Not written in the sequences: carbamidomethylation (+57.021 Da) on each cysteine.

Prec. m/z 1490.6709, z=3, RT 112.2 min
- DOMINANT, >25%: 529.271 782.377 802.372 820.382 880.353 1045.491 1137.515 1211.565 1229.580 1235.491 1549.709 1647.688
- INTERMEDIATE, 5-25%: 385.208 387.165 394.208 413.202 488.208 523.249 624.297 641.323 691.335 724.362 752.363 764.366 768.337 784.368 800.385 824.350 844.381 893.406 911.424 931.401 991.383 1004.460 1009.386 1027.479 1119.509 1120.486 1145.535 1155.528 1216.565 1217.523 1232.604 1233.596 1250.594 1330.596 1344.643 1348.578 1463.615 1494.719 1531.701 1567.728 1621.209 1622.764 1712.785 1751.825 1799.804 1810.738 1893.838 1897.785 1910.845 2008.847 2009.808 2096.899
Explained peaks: 1235.491 = y10 | 529.271 = y4 | 880.353 = y7 | 1647.688 = y14 | 1137.515 = y10-H3PO4 | 1549.709 = y14-H3PO4 | 782.377 = y7-H3PO4 | 1229.580 = b11 | 820.382 = b7 | 1045.491 = b9 | 802.372 = b7-H2O | 1211.565 = b11-H2O | 1348.578 = y11 | 1250.594 = y11-H3PO4 | 1027.479 = b9-H2O | 413.202 = int PSDL | 1897.785 = y16 | 991.383 = y8-H2O | 1799.804 = y16-H3PO4 | 387.165 = b3-H2O | 824.350 = y14^2 | 1622.764 = b15 | 1751.825 = b16 | 691.335 = b6 | 1712.785 = y15-H3PO4 | 523.249 = b9^2 | 1463.615 = y12 | 1009.386 = y8 | 911.424 = y8-H3PO4 | 394.208 = int PPAQ | 1810.738 = y15 | 1621.209 = y29^2 | 2096.899 = y18 | 624.297 = int PPAQET | 1494.719 = b14 | 488.208 = b4-H2O
Ranking:
1. EFQTGKEPQPSPPAQETGYSTLAQSYPSDLPEEPSS(ph)PQER, leaning, 70%
2. EFQTGKEPQPSPPAQETGYSTLAQSYPSDLPEEPS(ph)SPQER, doubtful, 15%
Observed mass: 4468.991 Da

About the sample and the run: The study covers Macaca mulatta and Rattus norvegicus. Conditions of this sample: material: dorsolateral prefrontal cortex; time: 28.6 years of age; age group: aged; extract: heat-stable fraction, TiO2 phosphopeptide enrichment. Protease for the digest: trypsin. Spectra from Q Exactive.